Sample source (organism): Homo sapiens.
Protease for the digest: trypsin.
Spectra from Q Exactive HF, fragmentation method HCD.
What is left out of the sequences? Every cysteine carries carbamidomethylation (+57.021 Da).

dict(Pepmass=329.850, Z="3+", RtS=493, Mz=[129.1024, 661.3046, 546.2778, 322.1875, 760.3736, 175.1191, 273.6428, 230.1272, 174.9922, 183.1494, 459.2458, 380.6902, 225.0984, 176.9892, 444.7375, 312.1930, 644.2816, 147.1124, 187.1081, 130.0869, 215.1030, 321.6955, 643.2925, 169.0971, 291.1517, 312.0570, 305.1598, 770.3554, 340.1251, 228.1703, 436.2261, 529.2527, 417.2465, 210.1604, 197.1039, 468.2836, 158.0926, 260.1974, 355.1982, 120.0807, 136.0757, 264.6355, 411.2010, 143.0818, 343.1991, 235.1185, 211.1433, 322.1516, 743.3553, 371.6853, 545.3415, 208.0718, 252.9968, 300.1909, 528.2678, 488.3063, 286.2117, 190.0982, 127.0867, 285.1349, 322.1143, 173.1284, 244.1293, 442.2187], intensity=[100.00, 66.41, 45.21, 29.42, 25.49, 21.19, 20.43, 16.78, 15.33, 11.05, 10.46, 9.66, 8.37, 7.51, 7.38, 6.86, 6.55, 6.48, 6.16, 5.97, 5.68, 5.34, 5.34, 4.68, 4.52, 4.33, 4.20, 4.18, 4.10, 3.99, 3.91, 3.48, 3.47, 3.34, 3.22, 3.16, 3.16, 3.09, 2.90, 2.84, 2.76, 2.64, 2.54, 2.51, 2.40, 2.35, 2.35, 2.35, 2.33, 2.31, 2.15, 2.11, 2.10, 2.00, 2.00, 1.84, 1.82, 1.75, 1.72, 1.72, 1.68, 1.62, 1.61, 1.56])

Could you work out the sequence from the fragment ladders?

In neutral form, the 3+ precursor at m/z 329.850 has a mass of 986.528 Da.

In the y series, reading runs from the C-terminus and begins at water plus a proton (19.018):
y1 175.1191: +156.1013 = R
y2 322.1875: +147.0684 = F
y3 459.2458: +137.0583 = H
y4 546.2778: +87.0320 = S
y5 661.3046: +115.0268 = D
y6 760.3736: +99.0690 = V
Between the last y ion and the whole peptide (MH+): 227.16 = tentatively K + V, order unknown

Partial sequence: <gap 227.16>VDSHFR.

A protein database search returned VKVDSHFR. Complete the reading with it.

Gap 227.16 -> VK (227.163)
Peptide mass: 986.530 Da (calculated).

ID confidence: confident
Identified fragments: 175.1191 is y1; 322.1875 is y2; 459.2458 is y3; 230.1272 is y3++; 546.2778 is y4; 273.6428 is y4++; 661.3046 is y5; 760.3736 is y6; 380.6902 is y6++; 444.7375 is y7++; 228.1703 is b2; 158.0926 is y1-NH3; 305.1598 is y2-NH3; 442.2187 is y3-NH3; 528.2678 is y4-H2O; 529.2527 is y4-NH3; 264.6355 is y4-H2O++; 643.2925 is y5-H2O; 644.2816 is y5-NH3; 322.1516 is y5-H2O++; 371.6853 is y6-H2O++; 436.2261 is y7-NH3++; 210.1604 is b2-H2O; 211.1433 is b2-NH3; 187.1081 is internal VD-CO; 197.1039 is internal SH-CO; 215.1030 is internal VD; 225.0984 is internal SH; 285.1349 is internal HF; 322.1143 is internal DSH-H2O; 340.1251 is internal DSH; 343.1991 is internal KVD; 120.0807 is immonium F